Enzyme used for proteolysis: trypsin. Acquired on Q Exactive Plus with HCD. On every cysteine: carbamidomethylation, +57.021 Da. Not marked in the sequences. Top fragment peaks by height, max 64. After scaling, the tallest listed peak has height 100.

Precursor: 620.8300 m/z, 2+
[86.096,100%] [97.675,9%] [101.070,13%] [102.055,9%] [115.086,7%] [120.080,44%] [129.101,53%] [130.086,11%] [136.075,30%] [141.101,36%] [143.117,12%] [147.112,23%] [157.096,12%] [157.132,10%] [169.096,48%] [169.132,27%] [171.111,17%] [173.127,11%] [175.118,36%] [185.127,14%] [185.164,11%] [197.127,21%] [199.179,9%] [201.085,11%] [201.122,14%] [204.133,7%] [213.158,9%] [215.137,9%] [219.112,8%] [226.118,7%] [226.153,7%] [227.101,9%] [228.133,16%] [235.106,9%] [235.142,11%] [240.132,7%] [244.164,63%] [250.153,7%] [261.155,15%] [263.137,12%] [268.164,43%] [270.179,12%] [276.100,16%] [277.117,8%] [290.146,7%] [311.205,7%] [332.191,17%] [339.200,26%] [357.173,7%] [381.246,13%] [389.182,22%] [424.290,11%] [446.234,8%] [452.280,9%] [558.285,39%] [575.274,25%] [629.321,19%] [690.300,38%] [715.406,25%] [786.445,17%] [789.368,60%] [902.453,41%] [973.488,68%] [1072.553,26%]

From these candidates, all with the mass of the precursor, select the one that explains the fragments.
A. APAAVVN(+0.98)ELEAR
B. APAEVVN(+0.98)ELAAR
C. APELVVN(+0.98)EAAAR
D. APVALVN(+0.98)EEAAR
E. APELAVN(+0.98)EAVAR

Answer: D (APVALVN(+0.98)EEAAR).

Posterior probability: 0.99
Peak identities:
86.10,immonium L/I
102.06,immonium E
141.10,a2
143.12,internal-VA-CO
157.13,internal-AL-CO
169.10,b2
169.13,internal-PV-CO
171.11,internal-VA
175.12,y1
185.13,internal-AL
185.16,internal-LV-CO
197.13,internal-PV
201.09,internal-EA
213.16,internal-LV
250.15,b3-H2O
268.16,b3
311.21,a4
339.20,b4
381.25,internal-PVAL
424.29,a5
446.23,y4
452.28,b5
575.27,y5
690.30,y6
789.37,y7
902.45,y8
973.49,y9
1072.55,y10